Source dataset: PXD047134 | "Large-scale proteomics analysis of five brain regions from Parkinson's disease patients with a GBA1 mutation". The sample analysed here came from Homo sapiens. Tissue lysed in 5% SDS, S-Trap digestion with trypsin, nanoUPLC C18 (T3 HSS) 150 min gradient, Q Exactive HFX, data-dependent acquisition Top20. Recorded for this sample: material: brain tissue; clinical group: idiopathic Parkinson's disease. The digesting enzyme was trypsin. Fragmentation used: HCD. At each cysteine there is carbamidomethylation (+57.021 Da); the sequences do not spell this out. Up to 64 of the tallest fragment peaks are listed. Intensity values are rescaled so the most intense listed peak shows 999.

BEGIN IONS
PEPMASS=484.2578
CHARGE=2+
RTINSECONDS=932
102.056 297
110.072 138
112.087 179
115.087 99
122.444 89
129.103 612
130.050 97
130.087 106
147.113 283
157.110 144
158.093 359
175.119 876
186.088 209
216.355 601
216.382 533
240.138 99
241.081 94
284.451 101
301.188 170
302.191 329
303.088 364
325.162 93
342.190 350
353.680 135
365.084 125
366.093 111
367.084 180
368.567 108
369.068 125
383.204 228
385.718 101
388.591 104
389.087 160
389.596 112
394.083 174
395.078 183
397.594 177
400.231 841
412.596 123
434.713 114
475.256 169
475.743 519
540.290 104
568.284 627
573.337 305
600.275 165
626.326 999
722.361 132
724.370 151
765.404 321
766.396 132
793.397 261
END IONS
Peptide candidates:
#1 NARPEPGAR (0.99)
Modifications: none; Share of listed intensity explained: 51%; Cleavages seen: 5 of 8; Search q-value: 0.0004; Protein: Isoform 3 of Seipin (BSCL2, Q96G97-4); Species: Homo sapiens; Precursor neutral mass: 966.501 Da; Order not shown by the fragments: N1-A2, P4-E5, P6-G7
Identified fragments: E immonium (102.056), R-NH3 immonium (112.087), y1-H2O (157.110), a2 (158.093), y1 (175.119), b2 (186.088), b3-NH3 (325.162), b3 (342.190), y4-NH3 (383.204), y4 (400.231), p-H2O++ (475.256), p-NH3++ (475.743), a5 (540.290), b5 (568.284), y6 (626.326), b7 (722.361), y7-NH3 (765.404), b8 (793.397)